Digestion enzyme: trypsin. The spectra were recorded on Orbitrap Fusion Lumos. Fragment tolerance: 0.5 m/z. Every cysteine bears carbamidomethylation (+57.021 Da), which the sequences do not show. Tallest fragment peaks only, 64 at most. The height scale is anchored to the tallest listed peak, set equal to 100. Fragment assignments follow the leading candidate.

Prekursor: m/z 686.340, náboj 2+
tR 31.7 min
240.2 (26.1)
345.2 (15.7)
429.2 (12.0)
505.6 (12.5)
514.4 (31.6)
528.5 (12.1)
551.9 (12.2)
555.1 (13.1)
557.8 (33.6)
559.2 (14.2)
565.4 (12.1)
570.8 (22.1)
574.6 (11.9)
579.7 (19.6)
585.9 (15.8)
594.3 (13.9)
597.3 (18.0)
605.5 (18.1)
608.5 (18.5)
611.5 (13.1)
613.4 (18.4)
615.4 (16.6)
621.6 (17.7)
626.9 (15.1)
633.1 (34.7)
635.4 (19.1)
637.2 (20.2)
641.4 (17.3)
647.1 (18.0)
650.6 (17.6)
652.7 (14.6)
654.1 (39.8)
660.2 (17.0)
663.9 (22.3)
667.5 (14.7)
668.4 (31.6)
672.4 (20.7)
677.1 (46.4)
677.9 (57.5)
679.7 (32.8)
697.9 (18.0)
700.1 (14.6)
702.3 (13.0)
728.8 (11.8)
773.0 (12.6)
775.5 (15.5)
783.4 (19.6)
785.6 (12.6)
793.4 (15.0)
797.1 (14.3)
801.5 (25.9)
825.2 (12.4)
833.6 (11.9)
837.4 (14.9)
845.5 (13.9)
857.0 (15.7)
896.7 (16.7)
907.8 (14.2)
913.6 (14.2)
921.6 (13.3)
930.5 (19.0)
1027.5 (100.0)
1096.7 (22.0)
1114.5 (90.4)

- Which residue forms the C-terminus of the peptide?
  Arginine, symbol R.

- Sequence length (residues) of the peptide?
  A total of 12 residues.

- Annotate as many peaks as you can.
  * 1027.5 = y(9)
* 1114.5 = y(10)
* 677.1 = parent-H2O²⁺
* 557.8 = y(10)²⁺
* 514.4 = y(9)²⁺
* 240.2 = b(2)-H2O
* 801.5 = y(7) or b(7)
* 672.4 = y(6)
* 783.4 = b(7)-H2O or y(7)-H2O
* 930.5 = y(8) or b(8)
* 345.2 = b(3)

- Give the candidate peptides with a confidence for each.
  EKSPEETEAPVR (high, 99%)

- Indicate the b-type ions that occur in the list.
  b3.

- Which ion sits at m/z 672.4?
  The peak at m/z 672.4 is y(6): the last 6 residues (TEAPVR), charge 1+.

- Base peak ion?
  That's y(9) at m/z 1027.5, in other words the last 9 residues (PEETEAPVR), charge 1+.